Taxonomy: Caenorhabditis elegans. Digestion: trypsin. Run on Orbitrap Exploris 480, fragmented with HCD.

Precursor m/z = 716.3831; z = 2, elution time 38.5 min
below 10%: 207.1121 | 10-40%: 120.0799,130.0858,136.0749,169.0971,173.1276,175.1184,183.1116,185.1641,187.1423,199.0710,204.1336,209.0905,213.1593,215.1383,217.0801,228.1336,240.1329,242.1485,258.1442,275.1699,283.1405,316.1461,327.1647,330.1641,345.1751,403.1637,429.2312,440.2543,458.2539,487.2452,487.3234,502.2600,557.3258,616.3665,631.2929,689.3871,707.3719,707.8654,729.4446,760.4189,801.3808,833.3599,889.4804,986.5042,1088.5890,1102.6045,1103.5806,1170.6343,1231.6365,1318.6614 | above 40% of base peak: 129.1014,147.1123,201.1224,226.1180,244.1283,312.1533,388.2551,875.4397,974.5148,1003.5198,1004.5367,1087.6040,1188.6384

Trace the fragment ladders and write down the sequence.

With m/z 716.3831 and charge 2+, the precursor has a neutral mass of 1430.752 Da.

Reading the y ions from the C-terminus, with water plus a proton (19.018) as the start:
y1 147.1123: +128.0945 = K
y2 275.1699: +128.0576 = Q
y3 388.2551: +113.0852 = L/I
y4 487.3234: +99.0683 = V
y5 616.3665: +129.0431 = E
y6 729.4446: +113.0781 = L/I
y7 889.4804: +160.0358 = C(+57.02)
y8 1003.5198: +114.0394 = N
y9 1102.6045: +99.0847 = V
y10 1231.6365: +129.0320 = E
y11 1318.6614: +87.0249 = S
Final y -> MH+: 113.10 = L/I

With a proton (1.007) as the starting point, the b ladder from the N-terminus reads:
b2 201.1224: +200.1151 = a gap that may be L/I + S, or T + V (this step gives no order)
b3 330.1641: +129.0417 = E
b4 429.2312: +99.0671 = V

For the matched peptide, LSEVNC[Carbamidomethyl]IEVLQK, the calculated mass is 1430.744 Da. The ladders do not distinguish L from I.

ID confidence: 90%
What each peak is:
| m/z | ion |
|---|---|
| 129.1014 | y1-H2O |
| 130.0858 | y1-NH3 |
| 147.1123 | y1 |
| 173.1276 | a2 |
| 183.1116 | b2-H2O |
| 185.1641 | internal VL-CO |
| 199.0710 | internal SE-H2O |
| 201.1224 | b2 |
| 213.1593 | internal VL |
| 217.0801 | internal SE |
| 242.1485 | internal LQ |
| 258.1442 | y2-NH3 |
| 275.1699 | y2 |
| 312.1533 | b3-H2O |
| 316.1461 | internal SEV |
| 330.1641 | b3 |
| 388.2551 | y3 |
| 403.1637 | internal C[Carbamidomethyl]IE |
| 429.2312 | b4 |
| 487.3234 | y4 |
| 502.2600 | y8++ |
| 616.3665 | y5 |
| 707.3719 | precursor-H2O++ |
| 707.8654 | precursor-NH3++ |
| 729.4446 | y6 |
| 889.4804 | y7 |
| 986.5042 | y8-NH3 |
| 1003.5198 | y8 |
| 1102.6045 | y9 |
| 1231.6365 | y10 |
| 1318.6614 | y11 |